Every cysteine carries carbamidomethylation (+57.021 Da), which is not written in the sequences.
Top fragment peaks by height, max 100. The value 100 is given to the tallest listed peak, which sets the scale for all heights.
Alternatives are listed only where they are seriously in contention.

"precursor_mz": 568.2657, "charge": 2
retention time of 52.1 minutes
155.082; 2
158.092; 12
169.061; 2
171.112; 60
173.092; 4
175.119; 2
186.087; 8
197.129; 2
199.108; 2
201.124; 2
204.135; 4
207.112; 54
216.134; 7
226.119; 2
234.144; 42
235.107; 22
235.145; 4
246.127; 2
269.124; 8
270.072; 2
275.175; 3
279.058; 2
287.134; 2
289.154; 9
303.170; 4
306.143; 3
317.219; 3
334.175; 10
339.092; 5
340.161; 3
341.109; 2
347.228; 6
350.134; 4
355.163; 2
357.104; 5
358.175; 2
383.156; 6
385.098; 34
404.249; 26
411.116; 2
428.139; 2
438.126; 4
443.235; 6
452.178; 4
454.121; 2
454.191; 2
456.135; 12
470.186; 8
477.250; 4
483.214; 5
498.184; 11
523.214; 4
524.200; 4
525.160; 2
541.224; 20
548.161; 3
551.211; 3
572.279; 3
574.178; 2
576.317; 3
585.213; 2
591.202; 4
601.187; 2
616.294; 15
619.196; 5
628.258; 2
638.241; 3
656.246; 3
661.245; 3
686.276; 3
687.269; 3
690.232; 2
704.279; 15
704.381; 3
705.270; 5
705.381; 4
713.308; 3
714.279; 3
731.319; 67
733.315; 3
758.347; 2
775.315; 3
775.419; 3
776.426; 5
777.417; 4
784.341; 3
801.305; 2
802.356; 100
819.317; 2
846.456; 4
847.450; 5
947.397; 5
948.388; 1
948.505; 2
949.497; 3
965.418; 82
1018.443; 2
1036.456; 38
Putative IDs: {"VAYADN[Ammonia-loss]DGISK": "75%", "another sequence or form": "25%"}
Fragment matches: 171.112 [b(2)] | 201.124 [internal IS] | 207.112 [internal AY-CO] | 216.134 [y(2)-H2O] | 234.144 [y(2)] | 235.107 [internal AY] | 270.072 [internal N[Ammonia-loss]DG] | 306.143 [internal AYA] | 334.175 [b(3)] | 347.228 [y(3)] | 350.134 [internal YAD] | 383.156 [internal N[Ammonia-loss]DGI] | 385.098 [internal DN[Ammonia-loss]DG] | 404.249 [y(4)] | 483.214 [y(9)++] | 616.294 [y(6)] | 713.308 [y(7)-H2O] | 731.319 [y(7)] | 784.341 [y(8)-H2O] | 802.356 [y(8)] | 948.388 [y(9)-NH3] | 965.418 [y(9)] | 1018.443 [y(10)-H2O] | 1036.456 [y(10)]

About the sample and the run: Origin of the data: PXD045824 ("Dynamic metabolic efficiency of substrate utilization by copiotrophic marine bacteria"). Species listed for the study: Alteromonas macleodii and Ruegeria pomeroyi DSS-3. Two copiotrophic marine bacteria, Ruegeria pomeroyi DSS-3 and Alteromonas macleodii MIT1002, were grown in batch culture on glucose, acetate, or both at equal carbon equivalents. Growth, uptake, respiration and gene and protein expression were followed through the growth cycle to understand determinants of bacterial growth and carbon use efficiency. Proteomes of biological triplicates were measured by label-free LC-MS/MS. Experimental condition: strain: DSS-3; material: cells; medium: acetate. The protease here was trypsin. Mass spectrometer used: Orbitrap Fusion.